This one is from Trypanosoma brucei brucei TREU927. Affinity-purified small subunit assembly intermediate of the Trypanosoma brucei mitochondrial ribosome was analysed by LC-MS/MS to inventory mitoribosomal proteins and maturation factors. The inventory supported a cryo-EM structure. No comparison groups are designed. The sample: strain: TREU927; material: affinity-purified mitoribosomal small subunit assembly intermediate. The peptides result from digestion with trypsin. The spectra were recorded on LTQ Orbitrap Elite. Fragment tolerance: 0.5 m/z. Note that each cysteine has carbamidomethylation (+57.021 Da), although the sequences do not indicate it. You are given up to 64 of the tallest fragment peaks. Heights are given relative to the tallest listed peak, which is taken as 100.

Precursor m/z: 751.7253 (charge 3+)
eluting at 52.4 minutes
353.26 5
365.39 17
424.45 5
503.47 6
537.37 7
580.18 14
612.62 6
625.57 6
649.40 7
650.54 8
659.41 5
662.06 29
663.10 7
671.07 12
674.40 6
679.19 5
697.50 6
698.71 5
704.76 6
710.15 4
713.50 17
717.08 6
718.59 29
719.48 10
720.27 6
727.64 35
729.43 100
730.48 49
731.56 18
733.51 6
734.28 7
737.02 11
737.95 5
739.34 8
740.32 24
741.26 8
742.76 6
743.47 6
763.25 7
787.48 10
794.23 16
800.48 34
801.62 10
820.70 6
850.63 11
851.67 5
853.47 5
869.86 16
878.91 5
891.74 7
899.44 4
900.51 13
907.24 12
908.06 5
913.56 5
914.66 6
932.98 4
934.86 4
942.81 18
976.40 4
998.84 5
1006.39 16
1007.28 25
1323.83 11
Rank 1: QLQALLSHYGNDLAPELSQR - confident, 99%
Elemental formula: C98H157N29O32
Calculated monoisotopic mass: 2252.1549 Da
Bond coverage: 9 of 19
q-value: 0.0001
Order not shown by the fragments: Q1-L2, S7-D12, P15-E16, L17-R20
Identified fragments: 353.26 [b3-NH3] | 365.39 [y6++] | 503.47 [y4] | 537.37 [b5-NH3] | 649.40 [b6-H2O] | 650.54 [b6-NH3] | 662.06 [b12-H2O++] | 671.07 [b12++] | 718.59 [b13-H2O++] | 727.64 [b13++] | 729.43 [y6] | 730.48 [y6 isotope] | 794.23 [y14++] | 800.48 [y7] | 801.62 [y7 isotope] | 850.63 [y15++] | 907.24 [y16++] | 913.56 [y8] | 942.81 [y17++] | 1006.39 [y18++]